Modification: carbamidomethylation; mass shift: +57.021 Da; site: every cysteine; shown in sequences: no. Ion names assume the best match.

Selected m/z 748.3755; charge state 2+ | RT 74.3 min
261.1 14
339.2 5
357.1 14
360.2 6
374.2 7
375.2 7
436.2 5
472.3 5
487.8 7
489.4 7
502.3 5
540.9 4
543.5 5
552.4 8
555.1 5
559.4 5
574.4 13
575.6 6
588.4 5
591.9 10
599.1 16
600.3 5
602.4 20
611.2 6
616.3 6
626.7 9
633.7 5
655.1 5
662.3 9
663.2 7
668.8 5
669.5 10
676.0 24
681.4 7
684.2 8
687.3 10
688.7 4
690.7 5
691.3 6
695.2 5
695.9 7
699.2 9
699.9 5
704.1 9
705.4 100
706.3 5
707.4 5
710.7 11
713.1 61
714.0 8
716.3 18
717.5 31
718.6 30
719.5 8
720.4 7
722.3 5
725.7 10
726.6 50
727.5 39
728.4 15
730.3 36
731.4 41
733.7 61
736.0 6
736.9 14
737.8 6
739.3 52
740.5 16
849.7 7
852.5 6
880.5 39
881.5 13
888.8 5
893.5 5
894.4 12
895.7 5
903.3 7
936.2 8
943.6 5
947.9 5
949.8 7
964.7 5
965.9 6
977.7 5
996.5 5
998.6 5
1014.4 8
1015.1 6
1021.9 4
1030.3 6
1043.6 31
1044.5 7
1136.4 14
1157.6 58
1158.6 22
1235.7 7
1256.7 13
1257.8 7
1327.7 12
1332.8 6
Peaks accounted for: y2 at 261.1, b4 at 339.2, y3 at 360.2, b5-NH3 at 436.2, y4-NH3 at 472.3, y4 at 489.4, y5 at 602.4, b6 at 616.3, y12-H2O(2+) at 704.1, y12(2+) at 713.1, y6 at 717.5, p-H2O(2+) at 739.3, y7 at 880.5, y7 M+1 at 881.5, b8 at 894.4, y8 at 1043.6, y8 M+1 at 1044.5, b10 at 1136.4, y9 at 1157.6, y9 M+1 at 1158.6, b11 at 1235.7, y10 at 1256.7, y10 M+1 at 1257.8, y11 at 1327.7, b12-NH3 at 1332.8
ID: APAVNYYDLEVNK
Confidence: confident, 99%
Modified residues: none
Error: +0.7 ppm
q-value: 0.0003
Taxon: Bacillus subtilis
Neutral mass: 1494.736 Da
Order not fixed by the main ion series: N12-K13

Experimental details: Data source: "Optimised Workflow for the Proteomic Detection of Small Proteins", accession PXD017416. The sample analysed here came from Bacillus subtilis subsp. subtilis str. 168. The sample: strain: 168 trp+; material: cells; extract: Lys-C digest; method: LTQ Orbitrap Elite, CID. Precursor fragmentation: CID. Fragment tolerance: 0.5 m/z.